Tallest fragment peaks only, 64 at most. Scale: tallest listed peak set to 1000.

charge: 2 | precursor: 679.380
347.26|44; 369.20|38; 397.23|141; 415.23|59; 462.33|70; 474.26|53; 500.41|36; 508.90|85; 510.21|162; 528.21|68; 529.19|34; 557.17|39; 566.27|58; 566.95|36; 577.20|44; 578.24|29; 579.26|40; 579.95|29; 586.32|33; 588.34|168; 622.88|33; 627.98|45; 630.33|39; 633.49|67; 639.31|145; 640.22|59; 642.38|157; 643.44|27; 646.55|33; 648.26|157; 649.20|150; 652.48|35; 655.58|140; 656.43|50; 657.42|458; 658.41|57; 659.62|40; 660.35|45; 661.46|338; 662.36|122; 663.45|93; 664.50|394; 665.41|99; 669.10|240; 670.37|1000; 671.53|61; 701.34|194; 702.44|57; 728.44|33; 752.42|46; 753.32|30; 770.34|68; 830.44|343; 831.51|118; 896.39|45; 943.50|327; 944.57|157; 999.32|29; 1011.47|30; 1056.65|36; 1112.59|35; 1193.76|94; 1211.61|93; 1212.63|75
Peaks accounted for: 474.26 y4, 588.34 y5 +N, 701.34 y6 +L, 830.44 y7 +E, 943.50 y8 +L, 1056.65 y9 +I, 415.23 b4, 528.21 b5 +L, 657.42 b6 +E, 770.34 b7 +L, 1112.59 b10 +NDL, 1211.61 b11 +V, 397.23 b4-H2O, 510.21 b5-H2O, 639.31 b6-H2O, 752.42 b7-H2O, 1193.76 b11-H2O, 670.37 prec-H2O++, 640.22 b6-H2O isotope, 658.41 b6 isotope, 702.44 y6 isotope, 831.51 y7 isotope, 944.57 y8 isotope, 1212.63 b11 isotope
Matches:
- EATILELNDLVK	very high
Modified residues: none; Chemical formula: C60H104N14O21; Monoisotopic mass: 1356.7500 Da; Matched intensity: 56%; Bond coverage: 8 of 11; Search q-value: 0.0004; Protein: Large ribosomal subunit protein bL12 (rplL, Q8E4M7); Protein's organism: Streptococcus agalactiae; Order not fixed by the main ion series: E1-T3, D9-L10

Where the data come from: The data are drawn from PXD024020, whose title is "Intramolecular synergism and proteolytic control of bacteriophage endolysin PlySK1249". The study covers Streptococcus agalactiae FSL S3-026 and Streptococcus dysgalactiae subsp. equisimilis SK1249. The study examines how the multidomain architecture of the Streptococcus dysgalactiae phage endolysin PlySK1249 (amidase, LysM binding and CHAP endopeptidase domains) contributes to lysis and how host cell wall proteases cleave it. LC-MS/MS was used for three purposes: peptidoglycan digests from the full enzyme and truncated constructs, gel bands of proteolysed endolysin, and size-exclusion fractions of a cell wall protein extract, to identify the proteases. Digestion of the proteins employed trypsin. Fragment m/z values are accurate only to about 0.5.